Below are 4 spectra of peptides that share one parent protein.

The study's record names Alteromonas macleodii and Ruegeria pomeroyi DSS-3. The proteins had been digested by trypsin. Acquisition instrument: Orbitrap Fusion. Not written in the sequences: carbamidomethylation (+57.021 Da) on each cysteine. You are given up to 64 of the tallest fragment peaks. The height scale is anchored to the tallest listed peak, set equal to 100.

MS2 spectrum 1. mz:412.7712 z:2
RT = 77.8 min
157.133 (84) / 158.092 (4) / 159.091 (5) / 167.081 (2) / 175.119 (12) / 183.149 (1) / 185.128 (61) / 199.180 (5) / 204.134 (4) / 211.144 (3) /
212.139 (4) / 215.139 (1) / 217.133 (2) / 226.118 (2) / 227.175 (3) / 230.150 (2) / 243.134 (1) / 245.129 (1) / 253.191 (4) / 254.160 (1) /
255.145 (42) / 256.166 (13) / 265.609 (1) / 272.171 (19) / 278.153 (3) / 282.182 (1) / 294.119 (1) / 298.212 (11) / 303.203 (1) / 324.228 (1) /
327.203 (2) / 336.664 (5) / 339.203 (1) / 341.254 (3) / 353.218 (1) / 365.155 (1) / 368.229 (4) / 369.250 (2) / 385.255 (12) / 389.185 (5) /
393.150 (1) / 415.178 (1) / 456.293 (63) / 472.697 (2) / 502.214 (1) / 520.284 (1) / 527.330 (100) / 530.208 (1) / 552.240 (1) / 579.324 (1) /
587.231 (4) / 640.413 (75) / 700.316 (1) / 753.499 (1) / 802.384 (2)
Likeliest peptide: ALLAALPR
Probability correct: 99%
Assignments: 157.133 -> a(2), 158.092 -> y(1)-NH3, 175.119 -> y(1), 183.149 -> internal LP-CO, 185.128 -> b(2), 199.180 -> internal LL-CO, 211.144 -> internal LP, 227.175 -> internal LL, 254.160 -> y(2)-H2O, 255.145 -> y(2)-NH3, 256.166 -> internal LAA, 272.171 -> y(2), 282.182 -> internal ALP, 298.212 -> b(3), 341.254 -> a(4), 353.218 -> internal AALP, 368.229 -> y(3)-NH3, 369.250 -> b(4), 385.255 -> y(3), 456.293 -> y(4), 527.330 -> y(5), 640.413 -> y(6), 753.499 -> y(7)

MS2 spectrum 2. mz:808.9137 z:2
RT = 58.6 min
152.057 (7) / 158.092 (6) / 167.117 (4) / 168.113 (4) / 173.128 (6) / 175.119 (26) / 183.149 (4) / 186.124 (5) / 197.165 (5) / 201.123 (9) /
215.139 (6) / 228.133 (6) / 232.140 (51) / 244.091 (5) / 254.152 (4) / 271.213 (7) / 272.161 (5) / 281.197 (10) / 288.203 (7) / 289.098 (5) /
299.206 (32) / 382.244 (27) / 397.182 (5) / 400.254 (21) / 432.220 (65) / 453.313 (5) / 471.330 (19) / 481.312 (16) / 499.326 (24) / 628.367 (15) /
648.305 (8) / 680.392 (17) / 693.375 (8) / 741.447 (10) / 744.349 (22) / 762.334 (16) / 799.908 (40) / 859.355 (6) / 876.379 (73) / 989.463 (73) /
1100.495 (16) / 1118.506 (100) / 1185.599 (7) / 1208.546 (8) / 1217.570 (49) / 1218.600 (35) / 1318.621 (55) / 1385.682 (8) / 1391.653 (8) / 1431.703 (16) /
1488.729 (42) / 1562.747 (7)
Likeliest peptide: KGLTVEINNTDAEGR
Probability correct: 99%
Assignments: 158.092 -> y(1)-NH3, 168.113 -> b(2)-H2O, 173.128 -> internal TV-CO, 175.119 -> y(1), 186.124 -> b(2), 201.123 -> internal TV, 215.139 -> internal LT, 228.133 -> internal IN, 232.140 -> y(2), 254.152 -> internal GLT-H2O, 271.213 -> a(3), 272.161 -> internal GLT, 281.197 -> b(3)-H2O, 299.206 -> b(3), 382.244 -> b(4)-H2O, 400.254 -> b(4), 432.220 -> y(4), 471.330 -> a(5), 481.312 -> b(5)-H2O, 499.326 -> b(5), 628.367 -> b(6), 741.447 -> b(7), 762.334 -> y(7), 799.908 -> precursor-H2O++, 859.355 -> y(8)-NH3, 876.379 -> y(8), 989.463 -> y(9), 1100.495 -> y(10)-H2O, 1118.506 -> y(10), 1185.599 -> b(11), 1217.570 -> y(11), 1318.621 -> y(12), 1385.682 -> b(13), 1431.703 -> y(13), 1488.729 -> y(14)

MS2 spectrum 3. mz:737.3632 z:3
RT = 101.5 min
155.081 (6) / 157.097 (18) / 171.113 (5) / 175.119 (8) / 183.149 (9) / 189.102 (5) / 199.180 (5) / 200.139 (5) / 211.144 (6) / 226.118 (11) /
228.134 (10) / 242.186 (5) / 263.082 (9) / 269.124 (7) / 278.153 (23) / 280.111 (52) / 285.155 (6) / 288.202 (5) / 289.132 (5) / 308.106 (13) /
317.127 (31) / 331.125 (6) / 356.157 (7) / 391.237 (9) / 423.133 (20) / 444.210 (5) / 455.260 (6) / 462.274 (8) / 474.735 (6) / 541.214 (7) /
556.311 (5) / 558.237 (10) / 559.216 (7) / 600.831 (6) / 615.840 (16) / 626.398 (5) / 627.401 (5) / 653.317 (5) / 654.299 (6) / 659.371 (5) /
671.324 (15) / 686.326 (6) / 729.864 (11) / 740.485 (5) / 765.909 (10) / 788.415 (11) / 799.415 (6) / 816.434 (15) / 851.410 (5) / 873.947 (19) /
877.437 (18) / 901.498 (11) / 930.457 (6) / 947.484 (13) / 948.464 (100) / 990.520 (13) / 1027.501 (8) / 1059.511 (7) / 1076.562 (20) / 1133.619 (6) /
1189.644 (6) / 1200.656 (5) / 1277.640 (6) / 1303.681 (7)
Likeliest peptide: GVCFDTGGLNLKPGNSMALMK
Probability correct: 99%
Assignments: 155.081 -> internal PG, 157.097 -> b(2), 171.113 -> internal GL, 200.139 -> internal LN-CO, 228.134 -> internal LN, 242.186 -> internal LK, 269.124 -> internal PGN, 278.153 -> y(2), 280.111 -> internal CF-CO, 285.155 -> internal GLN, 289.132 -> a(3), 308.106 -> internal CF, 317.127 -> b(3), 331.125 -> internal DTGG, 356.157 -> internal PGNS, 391.237 -> y(3), 423.133 -> internal CFD, 462.274 -> y(4), 474.735 -> y(9)++, 558.237 -> internal PGNSMA, 765.909 -> y(15)++, 816.434 -> y(16)++, 851.410 -> y(8), 873.947 -> y(17)++, 930.457 -> y(9)-H2O, 947.484 -> y(18)++, 948.464 -> y(9), 1027.501 -> y(19)++, 1076.562 -> y(10), 1189.644 -> y(11), 1303.681 -> y(12)

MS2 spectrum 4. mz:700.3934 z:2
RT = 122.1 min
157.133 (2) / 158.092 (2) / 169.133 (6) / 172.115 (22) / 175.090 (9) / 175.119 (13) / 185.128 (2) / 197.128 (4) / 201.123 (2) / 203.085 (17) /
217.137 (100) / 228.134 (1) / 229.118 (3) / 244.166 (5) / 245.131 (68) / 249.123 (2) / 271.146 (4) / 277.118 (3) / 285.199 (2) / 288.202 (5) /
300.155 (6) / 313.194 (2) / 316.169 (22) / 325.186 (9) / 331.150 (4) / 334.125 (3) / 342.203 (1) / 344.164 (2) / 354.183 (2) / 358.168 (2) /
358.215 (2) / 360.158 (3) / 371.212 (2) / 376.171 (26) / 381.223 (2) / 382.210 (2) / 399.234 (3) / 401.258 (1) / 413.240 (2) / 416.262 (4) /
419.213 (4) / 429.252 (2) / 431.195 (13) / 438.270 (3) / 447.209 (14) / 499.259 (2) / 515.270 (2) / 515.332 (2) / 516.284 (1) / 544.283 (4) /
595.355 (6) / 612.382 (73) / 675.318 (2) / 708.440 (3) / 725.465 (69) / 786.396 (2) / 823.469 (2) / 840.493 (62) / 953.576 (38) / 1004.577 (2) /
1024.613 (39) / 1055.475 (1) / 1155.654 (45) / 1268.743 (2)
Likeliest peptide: MIMALDLPVQLR
Probability correct: 99%
Assignments: 157.133 -> internal AL-CO, 158.092 -> y(1)-NH3, 169.133 -> internal PV-CO, 175.090 -> internal MA-CO, 175.119 -> y(1), 185.128 -> internal AL, 197.128 -> internal PV, 201.123 -> internal LD-CO, 203.085 -> internal MA, 217.137 -> a(2), 228.134 -> internal VQ, 229.118 -> internal LD, 245.131 -> b(2), 288.202 -> y(2), 300.155 -> internal ALD, 316.169 -> internal IMA, 325.186 -> internal PVQ, 342.203 -> internal LDL, 376.171 -> b(3), 399.234 -> y(3)-NH3, 413.240 -> internal ALDL, 416.262 -> y(3), 419.213 -> a(4), 429.252 -> internal IMAL, 431.195 -> internal MALD, 438.270 -> internal LPVQ, 447.209 -> b(4), 515.332 -> y(4), 595.355 -> y(5)-NH3, 612.382 -> y(5), 675.318 -> b(6), 708.440 -> y(6)-NH3, 725.465 -> y(6), 823.469 -> y(7)-NH3, 840.493 -> y(7), 953.576 -> y(8), 1024.613 -> y(9), 1155.654 -> y(10), 1268.743 -> y(11)

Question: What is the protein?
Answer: Cytosol aminopeptidase family protein (SPO3717, Q5LM47, Ruegeria pomeroyi).

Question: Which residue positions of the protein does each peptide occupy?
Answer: GVCFDTGGLNLKPGNSMALMK (229-249), MIMALDLPVQLR (264-275), KGLTVEINNTDAEGR (300-314), ALLAALPR (448-455).

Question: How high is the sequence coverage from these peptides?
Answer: The sequence coverage is 56 of 459 residues, equal to 12%.